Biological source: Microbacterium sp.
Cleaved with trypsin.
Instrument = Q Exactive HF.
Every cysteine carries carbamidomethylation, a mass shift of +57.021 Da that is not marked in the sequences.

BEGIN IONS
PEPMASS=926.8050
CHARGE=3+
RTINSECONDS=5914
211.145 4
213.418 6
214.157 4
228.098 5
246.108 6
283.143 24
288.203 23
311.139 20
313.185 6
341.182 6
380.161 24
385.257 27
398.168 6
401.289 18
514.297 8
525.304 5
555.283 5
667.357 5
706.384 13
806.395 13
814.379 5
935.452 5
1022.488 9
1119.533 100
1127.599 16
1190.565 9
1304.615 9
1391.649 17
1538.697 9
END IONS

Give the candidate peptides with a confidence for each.
- TGSLIAAATQGGVIFSNAPSEYEEPLR (99%)

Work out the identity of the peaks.
internal PL (211.15); b(3)-H2O (228.10); b(3) (246.11); y(2) (288.20); b(4)-H2O (341.18); y(3) (385.26); y(4) (514.30); b(6)-H2O (525.30); y(6) (806.40); y(7) (935.45); y(8) (1022.49); y(9) (1119.53); b(13) (1127.60); y(10) (1190.57); y(11) (1304.62); y(12) (1391.65); y(13) (1538.70)

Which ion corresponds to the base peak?
That's y(9) at m/z 1119.533, in other words the last 9 residues (PSEYEEPLR), charge 1+.